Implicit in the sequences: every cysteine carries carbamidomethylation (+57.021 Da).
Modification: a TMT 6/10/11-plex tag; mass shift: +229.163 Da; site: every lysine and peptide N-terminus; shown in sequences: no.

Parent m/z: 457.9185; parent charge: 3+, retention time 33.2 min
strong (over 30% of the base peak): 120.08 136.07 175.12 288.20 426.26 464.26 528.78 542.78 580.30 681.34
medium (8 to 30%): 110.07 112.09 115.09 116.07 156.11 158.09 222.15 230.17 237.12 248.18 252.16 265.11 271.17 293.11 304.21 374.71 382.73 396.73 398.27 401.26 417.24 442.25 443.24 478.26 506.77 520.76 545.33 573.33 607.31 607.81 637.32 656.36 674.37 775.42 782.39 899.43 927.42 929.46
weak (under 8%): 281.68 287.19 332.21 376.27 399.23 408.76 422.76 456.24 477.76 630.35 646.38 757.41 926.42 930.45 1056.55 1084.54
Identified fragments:
175.12 y1 +R
288.20 y2 +I
417.24 y3 +E
580.30 y4 +Y
681.34 y5 +T
782.39 y6 +T
929.46 y7 +F
287.19 b1 +G
222.15 b2^2 +R
396.73 b5^2 +FTT
478.26 b6^2 +Y
1084.54 b7 +E
542.78 b7^2
158.09 y1-NH3
271.17 y2-NH3
399.23 y3-H2O
426.26 b2-NH3
573.33 b3-NH3
674.37 b4-NH3
775.42 b5-NH3
1056.55 a7
237.12 internal-TY-CO
265.11 internal-TY
293.11 internal-YE
112.09 R-NH3 immonium
120.08 F immonium
136.07 Y immonium
230.17 tag ion
Candidates, best first:
1) GRFTTYEIR (99%)
Modifications: only the fixed ones
Molecular formula: C59[13C]4H99N16[15N]O17
Calculated monoisotopic mass: 1370.7509 Da
Protein: Sorting nexin-3 (Snx3, O70492)
Protein's organism: Mus musculus
Precursor neutral mass: 1370.734 Da
Residues the ladder does not order: none

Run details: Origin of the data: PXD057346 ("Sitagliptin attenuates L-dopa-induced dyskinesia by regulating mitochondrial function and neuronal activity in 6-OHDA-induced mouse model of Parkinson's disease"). Sample from Mus musculus. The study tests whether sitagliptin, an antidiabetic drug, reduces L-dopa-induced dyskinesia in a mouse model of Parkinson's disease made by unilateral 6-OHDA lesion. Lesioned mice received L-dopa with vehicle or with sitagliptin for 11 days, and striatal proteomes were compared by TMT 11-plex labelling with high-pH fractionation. Sample details: run type: fraction series; material: striatum; mixed conditions: vehicle + L-dopa and sitagliptin + L-dopa; fraction: fraction 01. Digestion of the proteins employed trypsin. The fragmentation method was HCD, and the measurements were made on Orbitrap Exploris 240.